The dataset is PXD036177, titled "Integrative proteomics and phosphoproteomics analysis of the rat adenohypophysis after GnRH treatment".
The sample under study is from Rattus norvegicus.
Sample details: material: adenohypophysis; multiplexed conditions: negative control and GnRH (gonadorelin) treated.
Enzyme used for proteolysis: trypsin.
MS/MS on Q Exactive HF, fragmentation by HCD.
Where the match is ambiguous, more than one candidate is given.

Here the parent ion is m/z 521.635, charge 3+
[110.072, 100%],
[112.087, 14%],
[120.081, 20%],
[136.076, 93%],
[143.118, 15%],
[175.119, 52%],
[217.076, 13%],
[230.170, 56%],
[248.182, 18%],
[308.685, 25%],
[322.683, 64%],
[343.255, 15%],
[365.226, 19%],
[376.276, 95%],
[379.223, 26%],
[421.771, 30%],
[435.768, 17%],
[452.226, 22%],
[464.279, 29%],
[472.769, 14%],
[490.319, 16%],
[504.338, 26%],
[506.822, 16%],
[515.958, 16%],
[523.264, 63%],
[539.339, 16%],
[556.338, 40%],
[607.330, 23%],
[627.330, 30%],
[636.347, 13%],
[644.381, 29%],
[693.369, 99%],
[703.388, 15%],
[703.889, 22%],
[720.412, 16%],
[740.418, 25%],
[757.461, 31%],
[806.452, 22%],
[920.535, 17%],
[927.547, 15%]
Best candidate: (tmt)-REELIGIAYNR
Posterior probability: 99%
Chemical formula: C66[13C]4H116N19[15N]O20; Share of listed intensity explained: 54%; Bonds covered: 7 of 10; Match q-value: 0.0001; Observed mass: 1561.883 Da; Residues whose order the peaks leave open: R1-E3, Y9-N10
Annotated peaks:
175.119 → y1
452.226 → y3
523.264 → y4
636.347 → y5
693.369 → y6
806.452 → y7
322.683 → b3 2+
379.223 → b4 2+
435.768 → b5 2+
927.547 → b6
464.279 → b6 2+
556.338 → b8 2+
627.330 → b3-NH3
740.418 → b4-NH3
515.958 → precursor-NH3 3+
112.087 → Imm-R-NH3
136.076 → Imm-Y
230.170 → intact tag